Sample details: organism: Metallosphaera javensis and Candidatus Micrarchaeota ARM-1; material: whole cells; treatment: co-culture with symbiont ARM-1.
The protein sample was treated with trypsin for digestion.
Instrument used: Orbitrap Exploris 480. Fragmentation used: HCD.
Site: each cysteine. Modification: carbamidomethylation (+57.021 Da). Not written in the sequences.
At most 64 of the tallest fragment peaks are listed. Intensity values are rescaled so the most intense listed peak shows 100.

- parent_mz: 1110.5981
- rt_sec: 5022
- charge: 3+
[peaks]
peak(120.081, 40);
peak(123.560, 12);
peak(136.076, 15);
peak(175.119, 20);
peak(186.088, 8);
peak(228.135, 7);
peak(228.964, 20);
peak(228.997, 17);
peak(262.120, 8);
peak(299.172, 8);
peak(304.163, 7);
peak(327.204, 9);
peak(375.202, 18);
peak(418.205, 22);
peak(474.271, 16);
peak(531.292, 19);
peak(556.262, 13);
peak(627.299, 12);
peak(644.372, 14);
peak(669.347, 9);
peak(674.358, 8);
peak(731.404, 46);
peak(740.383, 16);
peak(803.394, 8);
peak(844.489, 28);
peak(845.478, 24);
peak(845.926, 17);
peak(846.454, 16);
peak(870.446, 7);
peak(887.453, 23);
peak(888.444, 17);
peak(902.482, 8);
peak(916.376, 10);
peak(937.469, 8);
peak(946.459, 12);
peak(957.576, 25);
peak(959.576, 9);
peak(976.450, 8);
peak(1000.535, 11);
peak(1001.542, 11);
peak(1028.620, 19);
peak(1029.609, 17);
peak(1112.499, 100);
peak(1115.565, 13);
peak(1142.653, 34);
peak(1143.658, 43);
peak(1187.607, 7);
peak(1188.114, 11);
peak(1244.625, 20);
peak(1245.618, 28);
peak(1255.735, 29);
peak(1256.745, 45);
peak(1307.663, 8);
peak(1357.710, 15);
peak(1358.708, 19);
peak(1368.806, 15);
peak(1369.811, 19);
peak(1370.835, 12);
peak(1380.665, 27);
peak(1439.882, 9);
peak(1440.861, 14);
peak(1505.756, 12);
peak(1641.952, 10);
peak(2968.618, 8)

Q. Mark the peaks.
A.
y1	175.119
y2	304.163
y3	418.205
y4	531.292
y5	644.372
y6	731.404
y7	844.489
y8	957.576
y9	1028.620
y10	1142.653
y11	1255.735
b5	556.262
b6	669.347
b7	740.383
b8	887.453
b9	1000.535
b10	1115.565
int LNA	299.172
int IFN	375.202
int PESELA	627.299
immonium F	120.081
b9 13C	1001.542
y10 13C	1143.658

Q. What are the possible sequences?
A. LPESELAFLDEIFNANSAILNALLSLLNER [high]

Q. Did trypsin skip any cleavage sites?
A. No missed cleavages.